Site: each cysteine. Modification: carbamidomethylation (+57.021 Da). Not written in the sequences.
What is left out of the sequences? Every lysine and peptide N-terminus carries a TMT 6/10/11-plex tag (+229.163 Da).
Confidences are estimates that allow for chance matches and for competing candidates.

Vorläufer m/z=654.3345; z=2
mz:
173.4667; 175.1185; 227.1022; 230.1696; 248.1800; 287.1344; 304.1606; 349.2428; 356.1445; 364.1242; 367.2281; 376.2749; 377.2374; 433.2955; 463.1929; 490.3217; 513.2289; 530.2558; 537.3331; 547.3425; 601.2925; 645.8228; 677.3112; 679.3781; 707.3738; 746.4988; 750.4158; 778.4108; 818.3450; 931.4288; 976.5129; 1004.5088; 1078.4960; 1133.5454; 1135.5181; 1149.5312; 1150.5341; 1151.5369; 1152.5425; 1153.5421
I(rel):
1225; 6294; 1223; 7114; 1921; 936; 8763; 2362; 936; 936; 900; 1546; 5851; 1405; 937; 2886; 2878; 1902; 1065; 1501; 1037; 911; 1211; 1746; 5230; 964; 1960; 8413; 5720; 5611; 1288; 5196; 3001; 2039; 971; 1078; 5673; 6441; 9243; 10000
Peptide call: FIGCAPEER
Assignment confidence: almost certain
Mods: only the fixed ones; Formula: C54[13C]4H91N14[15N]O17S; Monoisotopic mass: 1306.6543 Da; Error: +0.1 ppm; Explained intensity: 63%; Bond coverage: 7 of 8; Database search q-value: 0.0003; Protein match: WSC domain-containing protein (CTHT_0037010, G0S7P0); Residues: 239-247; Measured neutral mass: 1306.654 Da
Matched peaks: 175.1185 = y1; 227.1022 = PE internal; 230.1696 = cleaved tag; 287.1344 = y2-NH3; 304.1606 = y2; 349.2428 = a1; 356.1445 = PEE internal; 377.2374 = b1; 490.3217 = b2; 513.2289 = y4-NH3; 530.2558 = y4; 547.3425 = b3; 601.2925 = y5; 645.8228 = p-NH3^2; 679.3781 = a4; 707.3738 = b4; 750.4158 = a5; 778.4108 = b5; 818.3450 = y7; 931.4288 = y8; 976.5129 = a7; 1004.5088 = b7; 1133.5454 = b8

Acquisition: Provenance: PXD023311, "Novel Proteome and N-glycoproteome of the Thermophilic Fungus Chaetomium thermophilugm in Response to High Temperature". Sample species: Thermochaetoides thermophila. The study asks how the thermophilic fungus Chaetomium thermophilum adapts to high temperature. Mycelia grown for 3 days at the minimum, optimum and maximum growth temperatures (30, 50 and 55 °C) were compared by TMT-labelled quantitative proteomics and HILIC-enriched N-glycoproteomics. Recorded for this sample: strain: CGMCC 3.17990; material: mycelium; medium: CCM medium; time: 3 days growth; temperature: 30, 50 and 55 °C mixed in one TMT set; fraction: 13. Protease for the digest: trypsin. Instrument: Q Exactive Plus, HCD.